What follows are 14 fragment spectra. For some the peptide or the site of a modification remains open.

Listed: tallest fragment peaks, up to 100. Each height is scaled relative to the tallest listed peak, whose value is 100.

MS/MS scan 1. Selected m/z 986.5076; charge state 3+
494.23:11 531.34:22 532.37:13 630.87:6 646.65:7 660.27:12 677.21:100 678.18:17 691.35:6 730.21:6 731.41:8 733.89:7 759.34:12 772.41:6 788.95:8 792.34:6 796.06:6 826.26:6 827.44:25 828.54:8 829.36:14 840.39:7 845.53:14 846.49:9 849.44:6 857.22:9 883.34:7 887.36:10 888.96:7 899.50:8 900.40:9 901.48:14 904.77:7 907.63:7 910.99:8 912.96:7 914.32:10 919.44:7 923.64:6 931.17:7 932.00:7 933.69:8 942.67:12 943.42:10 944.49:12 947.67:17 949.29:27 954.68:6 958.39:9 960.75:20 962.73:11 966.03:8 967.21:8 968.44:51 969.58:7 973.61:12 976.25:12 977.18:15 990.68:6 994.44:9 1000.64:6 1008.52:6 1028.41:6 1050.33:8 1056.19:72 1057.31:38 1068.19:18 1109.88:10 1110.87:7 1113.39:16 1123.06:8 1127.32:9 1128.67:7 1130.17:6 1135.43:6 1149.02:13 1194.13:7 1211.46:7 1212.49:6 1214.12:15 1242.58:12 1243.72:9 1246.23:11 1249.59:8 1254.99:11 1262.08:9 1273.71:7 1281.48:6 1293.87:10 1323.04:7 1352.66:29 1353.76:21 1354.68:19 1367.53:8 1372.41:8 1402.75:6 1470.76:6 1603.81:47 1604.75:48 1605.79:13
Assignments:
531.34  y4
772.41  y6
900.40  y7
1352.66  y12
677.21  y12^2
1056.19  y20^2
1214.12  y23^2
845.53  b9
942.67  b10
660.27  b14^2
1603.81  b17
1149.02  b24^2
827.44  b9-18
828.54  b9-18 isotope
846.49  b9 isotope
1353.76  y12 isotope
1604.75  b17 isotope
Shortlist:
  VGNSTATTLPSTSTDGIPQGAVQLQDLQR isolated at M+2 (very weak)
  VGNSTATTLPSTSTDGIPQGAVQLQ(deam)DLQR isolated at M+1 (very weak)
  VGNSTATTLPSTSTDGIPQGAVQLQDLQ(deam)R isolated at M+1 (very weak)
  VGNSTATTLPSTSTDGIPQGAVQ(deam)LQDLQR isolated at M+1 (very weak)
Deamidation and a 13C precursor both add about 1 Da.

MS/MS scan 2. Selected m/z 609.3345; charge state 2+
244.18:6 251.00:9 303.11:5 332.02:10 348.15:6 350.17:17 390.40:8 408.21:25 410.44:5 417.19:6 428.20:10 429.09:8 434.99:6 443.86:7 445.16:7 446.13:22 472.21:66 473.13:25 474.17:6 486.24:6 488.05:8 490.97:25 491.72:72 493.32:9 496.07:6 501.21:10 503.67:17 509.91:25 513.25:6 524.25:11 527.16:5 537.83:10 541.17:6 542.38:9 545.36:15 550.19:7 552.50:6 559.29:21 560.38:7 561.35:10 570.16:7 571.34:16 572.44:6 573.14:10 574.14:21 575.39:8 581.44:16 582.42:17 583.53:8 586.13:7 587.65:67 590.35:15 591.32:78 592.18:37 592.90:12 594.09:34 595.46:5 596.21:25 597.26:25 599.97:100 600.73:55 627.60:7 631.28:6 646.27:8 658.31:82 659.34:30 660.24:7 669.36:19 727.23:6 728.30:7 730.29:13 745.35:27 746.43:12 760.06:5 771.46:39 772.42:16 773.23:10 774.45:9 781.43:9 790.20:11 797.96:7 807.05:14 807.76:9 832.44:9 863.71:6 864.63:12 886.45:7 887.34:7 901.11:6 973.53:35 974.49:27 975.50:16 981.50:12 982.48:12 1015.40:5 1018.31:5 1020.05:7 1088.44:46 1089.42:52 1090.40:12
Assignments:
472.21  y4
571.34  y5
658.31  y6
771.46  y7
886.45  y8
443.86  y8^2
973.53  y9
1088.44  y10
244.18  b2
446.13  b4
559.29  b5
646.27  b6
745.35  b7
428.20  b4-18
541.17  b5-18
727.23  b7-18
728.30  b7-17
303.11  a3
599.97  parent-18^2
473.13  y4 isotope
560.38  b5 isotope
572.44  y5 isotope
659.34  y6 isotope
746.43  b7 isotope
772.42  y7 isotope
974.49  y9 isotope
Shortlist:
  KDSDISVPSIR isolated at M+1 (very strong)
Calculated monoisotopic mass: 1215.6459 Da
Order not fixed by the main ion series: P8-R11

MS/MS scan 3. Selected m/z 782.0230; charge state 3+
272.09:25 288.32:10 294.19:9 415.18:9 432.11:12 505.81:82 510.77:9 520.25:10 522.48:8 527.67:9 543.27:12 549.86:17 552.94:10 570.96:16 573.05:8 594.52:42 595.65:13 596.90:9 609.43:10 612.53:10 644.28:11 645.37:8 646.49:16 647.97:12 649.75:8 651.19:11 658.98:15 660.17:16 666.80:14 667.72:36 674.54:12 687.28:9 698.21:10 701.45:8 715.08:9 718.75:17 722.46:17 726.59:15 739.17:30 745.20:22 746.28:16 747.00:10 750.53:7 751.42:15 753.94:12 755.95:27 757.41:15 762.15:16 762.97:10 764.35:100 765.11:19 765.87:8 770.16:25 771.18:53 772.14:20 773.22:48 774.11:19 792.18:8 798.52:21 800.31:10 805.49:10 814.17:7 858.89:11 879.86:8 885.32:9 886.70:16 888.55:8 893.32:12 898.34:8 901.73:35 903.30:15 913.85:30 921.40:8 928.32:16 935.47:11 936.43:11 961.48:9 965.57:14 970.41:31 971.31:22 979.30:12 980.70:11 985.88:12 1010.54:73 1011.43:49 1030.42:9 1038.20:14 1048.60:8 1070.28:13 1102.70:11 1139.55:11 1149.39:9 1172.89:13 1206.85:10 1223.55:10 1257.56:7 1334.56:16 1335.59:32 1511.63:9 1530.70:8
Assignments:
272.09  y2
701.45  y6
798.52  y7
1010.54  y9
505.81  y9^2
1139.55  y10
649.75  y12^2
800.31  y16^2
901.73  y18^2
965.57  y19^2
415.18  b4
543.27  b5
745.20  b7
903.30  b9
1334.56  b14
667.72  b14^2
886.70  b18^2
594.52  b13-18^2
658.98  b14-18^2
970.41  b20-18^2
1011.43  y9 isotope
Shortlist:
  SVEVQSDSAGSSAEPDPQSVDPR (very strong)
Calculated monoisotopic mass: 2343.0462 Da
Specificity: one end was not made by the enzyme
Order not fixed by the main ion series: S1-V4, S6-D7, S8-A9, G10-S11, S12-A13, P15-D16, S19-D21, P22-R23

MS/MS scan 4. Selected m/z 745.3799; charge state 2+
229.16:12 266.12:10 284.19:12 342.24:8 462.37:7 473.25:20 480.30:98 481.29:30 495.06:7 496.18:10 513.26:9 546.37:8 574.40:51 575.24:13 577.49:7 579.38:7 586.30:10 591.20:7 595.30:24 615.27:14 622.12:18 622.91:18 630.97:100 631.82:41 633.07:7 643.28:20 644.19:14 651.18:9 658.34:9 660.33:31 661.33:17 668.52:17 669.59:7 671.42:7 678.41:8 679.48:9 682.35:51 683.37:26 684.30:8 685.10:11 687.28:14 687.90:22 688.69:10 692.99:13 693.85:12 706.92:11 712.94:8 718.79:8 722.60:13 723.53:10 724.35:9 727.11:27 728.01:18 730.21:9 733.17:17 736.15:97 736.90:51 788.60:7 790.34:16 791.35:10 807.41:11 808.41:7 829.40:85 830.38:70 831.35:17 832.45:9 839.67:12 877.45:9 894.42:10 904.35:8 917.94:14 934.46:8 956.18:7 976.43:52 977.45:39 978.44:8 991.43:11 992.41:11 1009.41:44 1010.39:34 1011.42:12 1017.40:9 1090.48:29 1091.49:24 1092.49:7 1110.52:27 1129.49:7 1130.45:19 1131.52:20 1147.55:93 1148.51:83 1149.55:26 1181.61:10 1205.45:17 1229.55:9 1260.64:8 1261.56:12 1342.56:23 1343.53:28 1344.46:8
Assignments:
284.19  y2
480.30  y4
595.30  y5
682.35  y6
829.40  y7
976.43  y8
1090.48  y9
1147.55  y10
574.40  y10^2
1260.64  y11
630.97  y11^2
229.16  b2
342.24  b3
513.26  b5
660.33  b6
807.41  b7
894.42  b8
1009.41  b9
1342.56  b12
266.12  y2-18
462.37  y4-18
1129.49  y10-18
678.41  y12-18^2
496.18  b5-17
643.28  b6-17
790.34  b7-17
877.45  b8-17
991.43  b9-18
736.15  parent-18^2
481.29  y4 isotope
661.33  b6 isotope
683.37  y6 isotope
791.35  b7-17 isotope
808.41  b7 isotope
977.45  y8 isotope
1010.39  b9 isotope
1091.49  y9 isotope
1148.51  y10 isotope
Shortlist:
  DLIGNFFSDPVHK isolated at M+1 (very strong)
Calculated monoisotopic mass: 1487.7409 Da
Order not fixed by the main ion series: D1-L2, P10-V11

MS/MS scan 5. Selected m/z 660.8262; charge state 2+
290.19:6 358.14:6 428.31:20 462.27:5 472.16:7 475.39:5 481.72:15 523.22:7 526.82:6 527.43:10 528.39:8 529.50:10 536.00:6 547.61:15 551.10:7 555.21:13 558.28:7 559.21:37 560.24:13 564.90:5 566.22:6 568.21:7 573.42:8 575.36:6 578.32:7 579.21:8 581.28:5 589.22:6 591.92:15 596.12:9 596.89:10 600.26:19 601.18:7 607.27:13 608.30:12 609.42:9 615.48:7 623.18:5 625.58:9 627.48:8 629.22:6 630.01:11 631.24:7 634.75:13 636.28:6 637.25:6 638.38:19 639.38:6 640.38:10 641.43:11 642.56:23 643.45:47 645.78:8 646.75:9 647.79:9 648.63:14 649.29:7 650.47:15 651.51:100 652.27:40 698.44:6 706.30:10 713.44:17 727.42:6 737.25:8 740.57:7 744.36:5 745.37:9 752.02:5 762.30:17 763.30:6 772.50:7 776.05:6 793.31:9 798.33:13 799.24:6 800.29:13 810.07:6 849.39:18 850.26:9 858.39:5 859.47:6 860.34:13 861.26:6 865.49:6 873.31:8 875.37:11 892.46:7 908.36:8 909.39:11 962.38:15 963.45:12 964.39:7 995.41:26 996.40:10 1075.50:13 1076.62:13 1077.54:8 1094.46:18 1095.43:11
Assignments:
290.19  y2
462.27  y4
559.21  y5
706.30  y6
793.31  y7
908.36  y8
995.41  y9
1094.46  y10
615.48  b6
762.30  b7
859.47  b8
744.36  b7-18
651.51  parent-18^2
560.24  y5 isotope
763.30  b7 isotope
996.40  y9 isotope
1095.43  y10 isotope
Shortlist:
  LLVSDSFPGN(deam)DR (strong)
Calculated monoisotopic mass: 1319.6357 Da
Order not fixed by the main ion series: G9-N10, D11-R12

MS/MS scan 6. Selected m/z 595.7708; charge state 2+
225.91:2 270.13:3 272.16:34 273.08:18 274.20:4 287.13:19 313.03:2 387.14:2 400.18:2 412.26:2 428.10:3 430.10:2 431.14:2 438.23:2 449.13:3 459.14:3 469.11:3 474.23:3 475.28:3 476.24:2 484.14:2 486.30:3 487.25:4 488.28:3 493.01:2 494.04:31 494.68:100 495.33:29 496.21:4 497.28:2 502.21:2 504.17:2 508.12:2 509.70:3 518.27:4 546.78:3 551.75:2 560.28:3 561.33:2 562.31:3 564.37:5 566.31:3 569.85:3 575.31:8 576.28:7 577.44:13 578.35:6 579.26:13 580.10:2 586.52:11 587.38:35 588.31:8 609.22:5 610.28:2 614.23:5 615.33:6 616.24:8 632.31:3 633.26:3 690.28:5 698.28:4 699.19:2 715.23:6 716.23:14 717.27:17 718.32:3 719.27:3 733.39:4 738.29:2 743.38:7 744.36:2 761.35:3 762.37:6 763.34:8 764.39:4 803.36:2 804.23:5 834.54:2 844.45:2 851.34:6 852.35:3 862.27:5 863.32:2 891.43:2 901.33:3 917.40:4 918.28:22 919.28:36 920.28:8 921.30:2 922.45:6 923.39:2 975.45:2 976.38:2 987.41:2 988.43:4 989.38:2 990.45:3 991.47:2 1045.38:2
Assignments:
690.28  y7
990.45  y11
586.52  parent-18^2
991.47  y11 isotope
Shortlist:
  AEGEGGGGGGMRR (very weak)
  AIAEDDTSPDR isolated at M+1 (very weak)
The evidence is split between these peptides.

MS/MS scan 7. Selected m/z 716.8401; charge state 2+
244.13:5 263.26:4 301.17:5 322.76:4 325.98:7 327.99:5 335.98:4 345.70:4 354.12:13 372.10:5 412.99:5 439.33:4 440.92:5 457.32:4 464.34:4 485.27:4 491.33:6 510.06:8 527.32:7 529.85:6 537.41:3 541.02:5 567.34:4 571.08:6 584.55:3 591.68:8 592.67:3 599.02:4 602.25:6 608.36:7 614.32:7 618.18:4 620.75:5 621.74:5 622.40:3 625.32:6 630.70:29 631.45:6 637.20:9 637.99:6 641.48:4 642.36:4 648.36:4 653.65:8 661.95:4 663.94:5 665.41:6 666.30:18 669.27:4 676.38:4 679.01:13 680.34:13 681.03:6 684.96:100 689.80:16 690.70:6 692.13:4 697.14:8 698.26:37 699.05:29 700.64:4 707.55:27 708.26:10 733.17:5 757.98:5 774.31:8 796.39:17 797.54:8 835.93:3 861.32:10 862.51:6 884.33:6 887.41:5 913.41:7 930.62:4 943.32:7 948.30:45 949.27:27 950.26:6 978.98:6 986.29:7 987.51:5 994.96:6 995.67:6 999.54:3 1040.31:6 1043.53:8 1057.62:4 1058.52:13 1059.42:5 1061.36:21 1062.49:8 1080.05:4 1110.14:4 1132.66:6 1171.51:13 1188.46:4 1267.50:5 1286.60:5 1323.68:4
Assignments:
637.20  y5
774.31  y6
861.32  y7
948.30  y8
1061.36  y9
630.70  y12^2
666.30  y13^2
301.17  b4
372.10  b5
485.27  b6
796.39  b9
943.32  b10
1058.52  b11
1171.51  b12
1286.60  b13
244.13  y2-18
1043.53  y9-18
354.12  b5-18
1040.31  b11-18
457.32  a6
707.55  parent-18^2
797.54  b9 isotope
862.51  y7 isotope
949.27  y8 isotope
1059.42  b11 isotope
1062.49  y9 isotope
Shortlist:
  TAGAAISSHM(ox)DIDK (very strong)
Calculated monoisotopic mass: 1431.6664 Da
Specificity: one end was not made by the enzyme
Order not fixed by the main ion series: G3-A4

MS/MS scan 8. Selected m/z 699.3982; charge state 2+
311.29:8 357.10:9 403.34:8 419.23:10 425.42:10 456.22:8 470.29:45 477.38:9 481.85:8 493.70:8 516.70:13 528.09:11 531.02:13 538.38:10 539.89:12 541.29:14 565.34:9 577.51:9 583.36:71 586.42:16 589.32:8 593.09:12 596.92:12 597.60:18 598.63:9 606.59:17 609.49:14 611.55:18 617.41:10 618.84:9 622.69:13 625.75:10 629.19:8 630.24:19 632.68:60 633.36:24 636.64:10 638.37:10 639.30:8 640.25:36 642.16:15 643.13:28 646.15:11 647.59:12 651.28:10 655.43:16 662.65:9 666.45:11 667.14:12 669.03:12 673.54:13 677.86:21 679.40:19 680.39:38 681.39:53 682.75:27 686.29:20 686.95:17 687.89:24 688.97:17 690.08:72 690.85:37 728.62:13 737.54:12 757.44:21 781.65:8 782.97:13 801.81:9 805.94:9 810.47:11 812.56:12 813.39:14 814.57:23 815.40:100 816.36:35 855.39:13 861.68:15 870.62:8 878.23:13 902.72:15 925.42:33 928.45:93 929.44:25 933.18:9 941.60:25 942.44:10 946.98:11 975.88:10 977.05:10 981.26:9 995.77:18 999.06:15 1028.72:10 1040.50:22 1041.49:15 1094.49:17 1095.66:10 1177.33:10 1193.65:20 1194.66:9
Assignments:
403.34  y4
617.41  y6
815.40  y8
928.45  y9
357.10  b4
470.29  b5
583.36  b6
680.39  b7
1193.65  b12
565.34  b6-18
690.08  parent-18^2
816.36  y8 isotope
929.44  y9 isotope
1194.66  b12 isotope
Shortlist:
  GVSLILPTDVVVAD (moderate)
  GVSLLLPTDVVVAD (very weak)
Mass alone cannot separate the I and L versions.

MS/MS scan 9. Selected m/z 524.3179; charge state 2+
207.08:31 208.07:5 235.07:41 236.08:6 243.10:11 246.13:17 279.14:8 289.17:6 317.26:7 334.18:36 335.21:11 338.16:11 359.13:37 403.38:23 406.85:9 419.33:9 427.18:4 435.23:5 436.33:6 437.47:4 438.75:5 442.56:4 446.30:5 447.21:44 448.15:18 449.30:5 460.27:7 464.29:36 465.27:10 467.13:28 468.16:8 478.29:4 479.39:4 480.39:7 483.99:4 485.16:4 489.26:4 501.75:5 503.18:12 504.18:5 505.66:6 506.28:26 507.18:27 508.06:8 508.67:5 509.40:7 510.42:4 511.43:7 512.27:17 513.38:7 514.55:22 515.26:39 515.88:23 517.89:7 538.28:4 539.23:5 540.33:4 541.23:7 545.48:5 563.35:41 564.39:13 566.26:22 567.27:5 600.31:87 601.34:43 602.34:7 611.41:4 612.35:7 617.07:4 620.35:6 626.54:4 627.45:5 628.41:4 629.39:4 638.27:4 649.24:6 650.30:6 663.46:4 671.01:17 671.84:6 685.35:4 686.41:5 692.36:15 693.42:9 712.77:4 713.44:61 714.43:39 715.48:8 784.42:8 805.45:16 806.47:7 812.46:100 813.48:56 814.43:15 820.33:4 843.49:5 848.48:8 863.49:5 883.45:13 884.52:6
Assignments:
317.26  y3
503.18  y5
600.31  y6
713.44  y7
812.46  y8
406.85  y8^2
235.07  b2
334.18  b3
447.21  b4
843.49  b8
207.08  a2
515.26  parent-18^2
448.15  b4 isotope
504.18  y5 isotope
601.34  y6 isotope
813.48  y8 isotope
Shortlist:
  SFVLPVSLGK isolated at M+1 (very strong)
Calculated monoisotopic mass: 1045.6172 Da
Order not fixed by the main ion series: S1-F2, V6-S7, G9-K10

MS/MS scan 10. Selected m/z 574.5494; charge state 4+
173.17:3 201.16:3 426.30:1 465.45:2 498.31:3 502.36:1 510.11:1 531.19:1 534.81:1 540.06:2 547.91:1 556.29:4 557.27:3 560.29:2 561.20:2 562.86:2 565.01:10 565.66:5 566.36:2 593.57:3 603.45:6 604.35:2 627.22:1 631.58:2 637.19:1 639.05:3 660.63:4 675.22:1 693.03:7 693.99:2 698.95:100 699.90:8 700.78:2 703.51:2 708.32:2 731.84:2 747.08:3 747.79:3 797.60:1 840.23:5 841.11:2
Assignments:
603.45  y10^2
639.05  y11^2
747.08  y13^2
840.23  y15^2
698.95  y19^3
201.16  b2
173.17  a2
Shortlist:
  TVDSNVSVSEAPTRPHSEILR isolated at M+1 (very strong)
Calculated monoisotopic mass: 2293.1662 Da
Order not fixed by the main ion series: T1-V2, D3-V6, S7-V8, S9-E10, P12-R21

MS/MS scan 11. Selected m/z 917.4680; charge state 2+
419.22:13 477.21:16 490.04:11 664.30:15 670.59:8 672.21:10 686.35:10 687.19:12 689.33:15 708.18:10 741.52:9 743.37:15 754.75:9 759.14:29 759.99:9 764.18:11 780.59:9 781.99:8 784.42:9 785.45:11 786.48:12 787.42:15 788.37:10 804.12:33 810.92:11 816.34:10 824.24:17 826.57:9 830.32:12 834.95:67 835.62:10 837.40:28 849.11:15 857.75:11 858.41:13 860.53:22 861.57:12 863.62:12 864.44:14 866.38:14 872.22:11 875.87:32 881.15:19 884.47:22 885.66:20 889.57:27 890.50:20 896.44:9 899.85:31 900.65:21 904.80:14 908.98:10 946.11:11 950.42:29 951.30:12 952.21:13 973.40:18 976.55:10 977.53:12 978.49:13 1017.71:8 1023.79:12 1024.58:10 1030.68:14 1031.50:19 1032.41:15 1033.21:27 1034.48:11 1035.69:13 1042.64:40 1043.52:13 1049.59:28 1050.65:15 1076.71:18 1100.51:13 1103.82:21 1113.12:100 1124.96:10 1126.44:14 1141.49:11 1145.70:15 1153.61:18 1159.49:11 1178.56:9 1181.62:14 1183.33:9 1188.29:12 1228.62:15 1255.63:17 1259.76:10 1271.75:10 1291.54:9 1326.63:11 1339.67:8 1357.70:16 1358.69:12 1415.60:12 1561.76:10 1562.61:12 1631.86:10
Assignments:
419.22  y4
708.18  y7
837.40  y8
950.42  y9
1049.59  y10
672.21  b6
785.45  b7
884.47  b8
1415.60  b13
866.38  b8-18
1326.63  b12-18
951.30  y9 isotope
1050.65  y10 isotope
Shortlist:
  SLEDVQLVIESMASQGK (strong)
Calculated monoisotopic mass: 1832.9190 Da
Specificity: one end was not made by the enzyme
Order not fixed by the main ion series: S1-Q6, S11-A13, S14-K17

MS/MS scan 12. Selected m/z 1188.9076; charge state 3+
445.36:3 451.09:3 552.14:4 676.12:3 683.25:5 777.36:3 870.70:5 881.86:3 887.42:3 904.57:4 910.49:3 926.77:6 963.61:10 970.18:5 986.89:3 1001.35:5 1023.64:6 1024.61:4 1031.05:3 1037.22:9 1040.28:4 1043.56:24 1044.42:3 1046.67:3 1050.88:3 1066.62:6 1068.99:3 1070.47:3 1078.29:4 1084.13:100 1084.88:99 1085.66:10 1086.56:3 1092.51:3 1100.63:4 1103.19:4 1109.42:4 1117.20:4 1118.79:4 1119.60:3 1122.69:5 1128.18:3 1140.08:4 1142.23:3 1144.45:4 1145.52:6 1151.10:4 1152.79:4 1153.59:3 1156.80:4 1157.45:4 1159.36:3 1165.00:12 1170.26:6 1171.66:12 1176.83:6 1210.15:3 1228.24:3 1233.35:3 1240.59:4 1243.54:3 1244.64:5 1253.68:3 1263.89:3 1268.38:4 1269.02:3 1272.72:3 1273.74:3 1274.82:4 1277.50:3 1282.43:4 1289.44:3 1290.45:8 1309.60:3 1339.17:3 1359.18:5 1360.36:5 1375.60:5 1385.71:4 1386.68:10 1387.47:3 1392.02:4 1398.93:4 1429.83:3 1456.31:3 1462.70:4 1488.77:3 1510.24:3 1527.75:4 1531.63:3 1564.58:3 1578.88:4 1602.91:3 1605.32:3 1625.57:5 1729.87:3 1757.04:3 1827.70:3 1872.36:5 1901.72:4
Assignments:
1210.15  y24^2
1359.18  y28^2
1145.52  b13
1462.70  b16
1043.56  y11-18
1531.63  b17-18
1044.42  y11-18 isotope
Shortlist:
  DVGSGDTTNGAAVSTESIPVIEAESDATLTSGVADVK isolated at M+1 (strong)
Calculated monoisotopic mass: 3562.7010 Da
Order not fixed by the main ion series: D1-N9, G10-V13, S14-E16, S17-K37

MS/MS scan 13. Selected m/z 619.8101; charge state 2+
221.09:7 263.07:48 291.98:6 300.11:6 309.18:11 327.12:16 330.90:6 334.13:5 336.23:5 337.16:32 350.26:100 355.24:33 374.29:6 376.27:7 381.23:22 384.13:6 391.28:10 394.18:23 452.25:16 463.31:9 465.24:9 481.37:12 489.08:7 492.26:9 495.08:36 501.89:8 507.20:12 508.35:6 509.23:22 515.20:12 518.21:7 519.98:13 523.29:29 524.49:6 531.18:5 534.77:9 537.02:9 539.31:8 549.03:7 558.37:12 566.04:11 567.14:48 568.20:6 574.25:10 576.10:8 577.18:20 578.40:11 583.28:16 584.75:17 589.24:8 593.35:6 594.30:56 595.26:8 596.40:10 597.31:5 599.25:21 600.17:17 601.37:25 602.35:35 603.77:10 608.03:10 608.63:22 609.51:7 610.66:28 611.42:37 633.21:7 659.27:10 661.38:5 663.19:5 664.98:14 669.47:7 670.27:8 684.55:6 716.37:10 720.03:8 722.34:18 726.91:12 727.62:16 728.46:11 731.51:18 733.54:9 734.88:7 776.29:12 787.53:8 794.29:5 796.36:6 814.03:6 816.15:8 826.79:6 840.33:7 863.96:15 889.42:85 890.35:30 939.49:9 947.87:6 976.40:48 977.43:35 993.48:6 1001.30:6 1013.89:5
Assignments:
263.07  y2
350.26  y3
463.31  y4
716.37  y7
376.27  b3
523.29  b4
776.29  b7
889.42  b8
976.40  b9
599.25  y6-18
610.66  parent-18^2
890.35  b8 isotope
977.43  b9 isotope
Shortlist:
  M(ox)IDFVPGLSPF (very strong)
Calculated monoisotopic mass: 1237.6053 Da
Specificity: one end was not made by the enzyme
Order not fixed by the main ion series: M1-D3, V5-G7, P10-F11

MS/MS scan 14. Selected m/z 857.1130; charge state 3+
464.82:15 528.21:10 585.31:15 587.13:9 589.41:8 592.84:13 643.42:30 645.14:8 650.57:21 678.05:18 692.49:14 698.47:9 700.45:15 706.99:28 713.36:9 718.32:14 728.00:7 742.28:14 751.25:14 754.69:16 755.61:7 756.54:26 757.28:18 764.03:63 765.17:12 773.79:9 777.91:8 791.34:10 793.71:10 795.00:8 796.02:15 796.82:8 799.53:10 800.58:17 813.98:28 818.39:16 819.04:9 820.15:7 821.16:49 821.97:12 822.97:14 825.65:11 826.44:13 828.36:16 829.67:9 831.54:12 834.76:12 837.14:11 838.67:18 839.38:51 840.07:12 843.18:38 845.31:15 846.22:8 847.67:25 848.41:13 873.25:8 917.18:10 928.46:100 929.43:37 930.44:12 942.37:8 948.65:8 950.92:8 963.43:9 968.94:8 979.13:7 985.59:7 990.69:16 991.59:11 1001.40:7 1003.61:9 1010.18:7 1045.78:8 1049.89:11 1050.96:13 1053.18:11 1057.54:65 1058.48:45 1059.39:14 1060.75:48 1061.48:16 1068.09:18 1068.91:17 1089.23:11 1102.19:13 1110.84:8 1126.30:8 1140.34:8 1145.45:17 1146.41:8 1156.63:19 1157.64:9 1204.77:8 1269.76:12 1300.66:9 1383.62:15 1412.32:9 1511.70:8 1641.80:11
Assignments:
589.41  y5
718.32  y6
831.54  y7
928.46  y8
1057.54  y9
1156.63  y10
1269.76  y11
829.67  y14^2
585.31  b5
713.36  b6
592.84  b10^2
650.57  b11^2
706.99  b12^2
1511.70  b13
756.54  b13^2
821.16  b14^2
990.69  b17^2
1140.34  b20^2
929.43  y8 isotope
1058.48  y9 isotope
1157.64  y10 isotope
Shortlist:
  LEENVKPTWSDLVEPLESIVDR isolated at M+1 (very strong)
Calculated monoisotopic mass: 2567.3119 Da
Order not fixed by the main ion series: L1-V5, P7-T8, W9-S10, S18-V20, D21-R22

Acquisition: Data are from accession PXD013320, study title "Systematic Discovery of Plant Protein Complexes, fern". Origin (species): Ceratopteris richardii. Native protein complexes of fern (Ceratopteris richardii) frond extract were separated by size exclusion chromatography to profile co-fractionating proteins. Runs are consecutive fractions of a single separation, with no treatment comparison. Proteins were subjected to digestion with trypsin. The instrument used was Orbitrap Fusion. Fragment masses are of low resolution, good to about 0.5 m/z.